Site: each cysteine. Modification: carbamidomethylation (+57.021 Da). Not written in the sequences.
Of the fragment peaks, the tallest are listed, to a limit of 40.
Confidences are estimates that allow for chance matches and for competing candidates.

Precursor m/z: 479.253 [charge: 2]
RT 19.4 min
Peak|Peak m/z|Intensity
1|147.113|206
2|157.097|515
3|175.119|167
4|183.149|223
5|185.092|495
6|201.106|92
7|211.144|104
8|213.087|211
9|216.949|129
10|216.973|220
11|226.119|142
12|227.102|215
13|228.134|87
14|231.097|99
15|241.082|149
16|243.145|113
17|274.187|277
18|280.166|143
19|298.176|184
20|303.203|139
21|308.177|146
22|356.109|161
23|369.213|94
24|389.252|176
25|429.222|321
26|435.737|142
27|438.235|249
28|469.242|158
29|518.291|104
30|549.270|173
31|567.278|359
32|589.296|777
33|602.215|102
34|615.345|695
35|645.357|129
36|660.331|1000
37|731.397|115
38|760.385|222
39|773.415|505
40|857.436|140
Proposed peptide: SPLAGEEVR
Estimated confidence: 0.99
Lower-ranked matches: -
Modified residues: none
Calculated mass: 956.4927 Da
Share of listed intensity explained: 48%
Source protein: Craniofacial development protein 2 (CFDP2, O02751)
Precursor neutral mass: 956.491 Da
Residues the ladder does not order: G5-E7
Fragment matches: {"175.119": "y1", "274.187": "y2", "589.296": "y5", "660.331": "y6", "773.415": "y7", "435.737": "y8^2", "185.092": "b2", "298.176": "b3", "369.213": "b4", "280.166": "b3-H2O", "157.097": "a2", "183.149": "internal-PL-CO", "211.144": "internal-PL"}

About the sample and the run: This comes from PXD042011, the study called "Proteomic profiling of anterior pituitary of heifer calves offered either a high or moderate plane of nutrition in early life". Derived from Bos taurus. Sample conditions: material: anterior pituitary; time: 21 weeks of age. Proteolysis was carried out with trypsin. Run on Q Exactive HF, fragmented with HCD.